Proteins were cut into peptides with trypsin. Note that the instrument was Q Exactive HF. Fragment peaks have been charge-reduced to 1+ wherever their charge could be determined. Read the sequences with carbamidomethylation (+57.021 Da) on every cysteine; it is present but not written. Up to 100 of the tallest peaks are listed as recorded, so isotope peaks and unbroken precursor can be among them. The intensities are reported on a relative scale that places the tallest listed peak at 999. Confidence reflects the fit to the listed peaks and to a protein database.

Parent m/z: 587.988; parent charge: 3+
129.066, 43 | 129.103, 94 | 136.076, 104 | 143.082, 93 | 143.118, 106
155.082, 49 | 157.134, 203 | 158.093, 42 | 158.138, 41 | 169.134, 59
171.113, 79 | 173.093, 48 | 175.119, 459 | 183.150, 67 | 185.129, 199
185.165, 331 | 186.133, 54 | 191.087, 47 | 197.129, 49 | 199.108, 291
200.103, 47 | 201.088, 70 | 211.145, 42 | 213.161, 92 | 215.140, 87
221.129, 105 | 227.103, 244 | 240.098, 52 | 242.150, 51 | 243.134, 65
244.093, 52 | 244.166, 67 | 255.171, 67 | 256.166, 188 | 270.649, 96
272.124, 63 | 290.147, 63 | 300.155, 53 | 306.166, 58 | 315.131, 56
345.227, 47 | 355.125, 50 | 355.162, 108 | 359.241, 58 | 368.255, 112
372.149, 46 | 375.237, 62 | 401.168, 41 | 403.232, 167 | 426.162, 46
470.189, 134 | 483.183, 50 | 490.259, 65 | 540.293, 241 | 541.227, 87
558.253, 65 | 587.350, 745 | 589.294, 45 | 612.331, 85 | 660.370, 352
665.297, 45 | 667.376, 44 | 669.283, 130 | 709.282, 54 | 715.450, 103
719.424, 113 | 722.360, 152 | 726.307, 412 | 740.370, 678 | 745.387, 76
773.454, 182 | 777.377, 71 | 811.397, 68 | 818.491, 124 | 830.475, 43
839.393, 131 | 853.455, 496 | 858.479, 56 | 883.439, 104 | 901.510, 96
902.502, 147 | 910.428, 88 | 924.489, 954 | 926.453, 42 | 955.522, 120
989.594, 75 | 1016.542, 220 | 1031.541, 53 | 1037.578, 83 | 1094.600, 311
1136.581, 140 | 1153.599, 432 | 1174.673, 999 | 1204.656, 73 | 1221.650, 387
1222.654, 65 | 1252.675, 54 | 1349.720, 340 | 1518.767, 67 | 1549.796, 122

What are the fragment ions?
175.119 (y1 +R), 345.227 (y3 +AV), 715.450 (y7), 830.475 (y8 +D), 901.510 (y9 +A), 1016.542 (y10 +D), 1153.599 (y11 +H), 1252.675 (y12 +V), 1349.720 (y13 +P), 1549.796 (y15 +AE), 213.161 (b2 +VI), 158.093 (y1-NH3), 1136.581 (y11-NH3), 185.165 (a2)

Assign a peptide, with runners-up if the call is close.
VIAEPVHDADGSLLAVR
Reliability: 99%